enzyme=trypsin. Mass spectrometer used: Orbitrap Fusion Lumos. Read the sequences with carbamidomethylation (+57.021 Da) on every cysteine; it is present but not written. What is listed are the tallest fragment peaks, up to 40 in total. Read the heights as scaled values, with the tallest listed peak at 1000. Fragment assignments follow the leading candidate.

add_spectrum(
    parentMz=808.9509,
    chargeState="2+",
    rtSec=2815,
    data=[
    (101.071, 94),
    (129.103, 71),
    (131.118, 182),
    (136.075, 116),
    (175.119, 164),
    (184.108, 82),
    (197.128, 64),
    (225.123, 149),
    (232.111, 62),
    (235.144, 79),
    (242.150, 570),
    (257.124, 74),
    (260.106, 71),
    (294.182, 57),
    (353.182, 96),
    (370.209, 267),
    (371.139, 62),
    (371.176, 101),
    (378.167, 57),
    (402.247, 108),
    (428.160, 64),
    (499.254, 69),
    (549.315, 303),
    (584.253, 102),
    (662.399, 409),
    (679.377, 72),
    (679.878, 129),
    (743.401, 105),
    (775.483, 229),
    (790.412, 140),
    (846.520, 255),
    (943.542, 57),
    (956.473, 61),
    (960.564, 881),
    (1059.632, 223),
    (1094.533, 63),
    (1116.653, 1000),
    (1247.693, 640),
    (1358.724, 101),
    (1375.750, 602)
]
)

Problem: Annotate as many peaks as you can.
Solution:
y1+: 175.119
y3+: 402.247
y4+: 549.315
y5+: 662.399
y6+: 775.483
y7+: 846.520
y8+: 960.564
y9+: 1059.632
y10+: 1116.653
y11+: 1247.693
y12+: 1375.750
b2+: 242.150
b3+: 370.209
y8-NH3+: 943.542
y12-NH3+: 1358.724
b2-NH3+: 225.123
b3-NH3+: 353.182
internal QM-CO: 232.111
internal QQ: 257.124
internal QM: 260.106
immonium Q: 101.071

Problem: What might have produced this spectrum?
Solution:
1. LQQMGVNAIIFQVR, near certain, 99%

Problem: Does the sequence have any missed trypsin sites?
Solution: No missed sites.

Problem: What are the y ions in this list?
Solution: y1, y3, y4, y5, y6, y7, y8, y9, y10, y11 and y12.

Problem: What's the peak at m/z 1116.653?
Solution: For m/z 1116.653, the assignment is y10+: the last 10 residues (GVNAIIFQVR), charge 1+.

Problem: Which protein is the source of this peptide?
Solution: Uncharacterized protein (CTM46_05845, A0A2D3LK99), residues 66 to 79; the same sequence is also encoded elsewhere (other genes: 12).